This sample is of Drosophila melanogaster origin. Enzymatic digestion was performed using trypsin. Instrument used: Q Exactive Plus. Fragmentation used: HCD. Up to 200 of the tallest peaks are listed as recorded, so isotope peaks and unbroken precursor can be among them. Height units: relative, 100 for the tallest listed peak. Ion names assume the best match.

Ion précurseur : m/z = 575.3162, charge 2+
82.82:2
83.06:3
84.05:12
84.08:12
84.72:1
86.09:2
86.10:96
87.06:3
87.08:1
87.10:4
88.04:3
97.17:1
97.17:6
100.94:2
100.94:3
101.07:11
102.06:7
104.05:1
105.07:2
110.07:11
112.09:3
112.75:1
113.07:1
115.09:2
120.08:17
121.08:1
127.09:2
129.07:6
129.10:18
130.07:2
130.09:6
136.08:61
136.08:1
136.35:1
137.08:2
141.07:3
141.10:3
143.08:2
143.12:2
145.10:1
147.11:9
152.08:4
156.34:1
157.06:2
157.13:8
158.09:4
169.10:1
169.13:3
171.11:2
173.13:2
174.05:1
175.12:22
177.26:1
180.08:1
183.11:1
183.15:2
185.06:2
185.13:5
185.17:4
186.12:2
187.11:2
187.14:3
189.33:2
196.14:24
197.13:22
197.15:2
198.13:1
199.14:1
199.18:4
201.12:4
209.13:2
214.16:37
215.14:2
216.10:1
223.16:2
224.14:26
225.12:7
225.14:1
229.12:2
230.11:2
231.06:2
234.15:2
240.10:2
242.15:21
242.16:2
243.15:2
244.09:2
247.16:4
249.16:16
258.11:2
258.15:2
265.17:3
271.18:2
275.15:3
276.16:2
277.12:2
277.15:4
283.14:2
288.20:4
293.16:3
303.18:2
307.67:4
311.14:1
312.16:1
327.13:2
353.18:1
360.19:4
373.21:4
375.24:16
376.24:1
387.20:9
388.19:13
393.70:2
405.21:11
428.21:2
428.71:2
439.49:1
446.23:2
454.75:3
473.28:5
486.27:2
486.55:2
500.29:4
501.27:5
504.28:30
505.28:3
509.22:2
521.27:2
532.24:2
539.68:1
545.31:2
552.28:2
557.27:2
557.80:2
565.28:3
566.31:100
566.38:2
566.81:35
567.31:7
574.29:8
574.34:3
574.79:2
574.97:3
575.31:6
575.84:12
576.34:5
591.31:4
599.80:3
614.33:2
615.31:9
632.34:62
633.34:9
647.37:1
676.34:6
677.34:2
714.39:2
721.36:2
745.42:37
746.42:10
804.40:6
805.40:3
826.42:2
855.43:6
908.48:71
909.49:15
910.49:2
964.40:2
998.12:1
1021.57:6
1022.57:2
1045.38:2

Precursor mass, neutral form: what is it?
That works out to 1148.618 Da: (m/z − 1.00728) × 2.

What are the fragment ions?
y1 175.12
y2 288.20
y3 375.24
y4 504.28
y5 632.34
y6 745.42
y6^2 373.21
y7 908.48
y7^2 454.75
y8 1021.57
b2 242.15
b3 405.21
y1-17 158.09
y2-17 271.18
y4-18 486.27
y5-18 614.33
y5-17 615.31
y5-18^2 307.67
y7-17^2 446.23
b2-18 224.14
b2-17 225.12
b3-18 387.20
b3-17 388.19
b4-18 500.29
b4-17 501.27
a1 101.07
a2 214.16
precursor-18^2 566.31
precursor^2 575.31
int. SI-28 173.13
int. SI-18 183.11
int. SI 201.12
int. QE-28 230.11
int. QE-18 240.10
int. LY-28 249.16
int. QE 258.11
int. LY 277.15
imm(E-18) 84.05
imm(L/I) 86.10
imm(E) 102.06
imm(R-17) 112.09
imm(Y) 136.08
imm(L/I)+i 87.10
imm(Y)+i 137.08
b2-18+i 225.14
b2+i 243.15
y3+i 376.24
y4+i 505.28
precursor-18^2+i 566.81
precursor-18^2+2i 567.31
y5+i 633.34
y6+i 746.42
y7+i 909.49
y7+2i 910.49
y8+i 1022.57

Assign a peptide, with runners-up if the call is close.
QLYIQESIR
Est. probability: 99%